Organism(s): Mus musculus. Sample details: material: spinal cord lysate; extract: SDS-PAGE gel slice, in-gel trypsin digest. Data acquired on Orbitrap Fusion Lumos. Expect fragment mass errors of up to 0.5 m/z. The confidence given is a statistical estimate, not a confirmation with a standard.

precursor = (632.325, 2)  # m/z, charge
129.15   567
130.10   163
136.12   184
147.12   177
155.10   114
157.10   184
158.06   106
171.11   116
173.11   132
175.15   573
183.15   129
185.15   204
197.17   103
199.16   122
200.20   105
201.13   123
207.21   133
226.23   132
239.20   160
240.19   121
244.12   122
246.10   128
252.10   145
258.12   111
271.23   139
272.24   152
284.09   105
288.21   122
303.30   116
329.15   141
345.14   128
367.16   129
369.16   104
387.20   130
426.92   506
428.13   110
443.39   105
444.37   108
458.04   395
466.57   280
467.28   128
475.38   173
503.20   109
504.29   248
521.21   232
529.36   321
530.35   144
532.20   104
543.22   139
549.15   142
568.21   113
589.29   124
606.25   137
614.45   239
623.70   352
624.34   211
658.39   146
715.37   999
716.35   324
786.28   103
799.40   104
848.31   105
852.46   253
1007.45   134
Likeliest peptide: [Gln->pyro-Glu]-QSVNHGEAAVIR (firm, 99%)
PTMs: cyclisation to pyroglutamate on the N-terminus
Formula: C53H86N18O18
Monoisotopic mass: 1262.6367 Da
Explained intensity: 41%
Backbone bonds with an ion: 8 of 11
Protein: Protein sidekick-2 (Sdk2, Q6V4S5)
Measured neutral mass: 1262.635 Da
Order not shown by the fragments: Q1-S2, V3-N4
Labelled peaks:
129.15   567 ?
130.10   163 ?
136.12   184 ?
147.12   177 ?
155.10   114 ?
157.10   184 y1-H2O+
158.06   106 ?
171.11   116 a2+
173.11   132 ?
175.15   573 y1+
183.15   129 ?
185.15   204 ?
197.17   103 ?
199.16   122 b2+
200.20   105 ?
201.13   123 ?
207.21   133 ?
226.23   132 ?
239.20   160 ?
240.19   121 ?
244.12   122 ?
246.10   128 ?
252.10   145 ?
258.12   111 ?
271.23   139 ?
272.24   152 ?
284.09   105 ?
288.21   122 y2+
303.30   116 ?
329.15   141 ?
345.14   128 ?
367.16   129 ?
369.16   104 ?
387.20   130 y3+
426.92   506 y8++
428.13   110 ?
443.39   105 ?
444.37   108 ?
458.04   395 ?
466.57   280 ?
467.28   128 ?
475.38   173 ?
503.20   109 ?
504.29   248 ?
521.21   232 a5+
529.36   321 y5+
530.35   144 y5+ iso1
532.20   104 b5-NH3+
543.22   139 ?
549.15   142 b5+
568.21   113 ?
589.29   124 ?
606.25   137 b6+
614.45   239 ?
623.70   352 p-H2O++
624.34   211 ?
658.39   146 y6+
715.37   999 y7+
716.35   324 y7+ iso1
786.28   103 ?
799.40   104 ?
848.31   105 ?
852.46   253 y8+
1007.45   134 ?